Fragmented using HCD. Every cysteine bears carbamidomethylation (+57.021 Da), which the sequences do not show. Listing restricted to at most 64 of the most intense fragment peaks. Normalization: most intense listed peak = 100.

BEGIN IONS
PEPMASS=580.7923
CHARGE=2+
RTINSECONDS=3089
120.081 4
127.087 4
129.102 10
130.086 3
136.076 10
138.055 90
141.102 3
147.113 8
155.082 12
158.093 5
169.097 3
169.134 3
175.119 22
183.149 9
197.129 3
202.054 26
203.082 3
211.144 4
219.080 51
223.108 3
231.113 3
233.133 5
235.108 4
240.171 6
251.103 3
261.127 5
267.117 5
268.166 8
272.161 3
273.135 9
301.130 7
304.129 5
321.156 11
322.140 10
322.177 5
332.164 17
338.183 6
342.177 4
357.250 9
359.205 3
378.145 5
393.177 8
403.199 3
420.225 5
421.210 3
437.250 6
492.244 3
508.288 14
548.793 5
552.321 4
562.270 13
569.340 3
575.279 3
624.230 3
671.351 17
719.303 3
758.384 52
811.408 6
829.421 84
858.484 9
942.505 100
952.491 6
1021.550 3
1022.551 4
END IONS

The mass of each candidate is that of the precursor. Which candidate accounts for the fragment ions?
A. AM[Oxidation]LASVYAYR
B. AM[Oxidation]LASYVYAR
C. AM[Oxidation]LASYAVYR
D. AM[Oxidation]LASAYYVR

AM[Oxidation]LASYAVYR, candidate C.

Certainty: 99%
Assigned peaks:
- 175.119: y1+
- 338.183: y2+
- 437.250: y3+
- 508.288: y4+
- 671.351: y5+
- 758.384: y6+
- 829.421: y7+
- 942.505: y8+
- 219.080: b2+
- 332.164: b3+
- 403.199: b4+
- 158.093: y1-NH3+
- 321.156: y2-NH3+
- 420.225: y3-NH3+
- 811.408: y7-H2O+
- 155.082: b2-CH4SO+
- 268.166: b3-CH4SO+
- 548.793: precursor-CH4SO++
- 223.108: int. SY-CO
- 233.133: int. M[Oxidation]L-CO
- 235.108: int. YA
- 251.103: int. SY
- 261.127: int. M[Oxidation]L
- 272.161: int. LAS
- 304.129: int. ASY-H2O
- 322.140: int. ASY
- 393.177: int. ASYA
- 421.210: int. SYAV
- 136.076: Imm-Y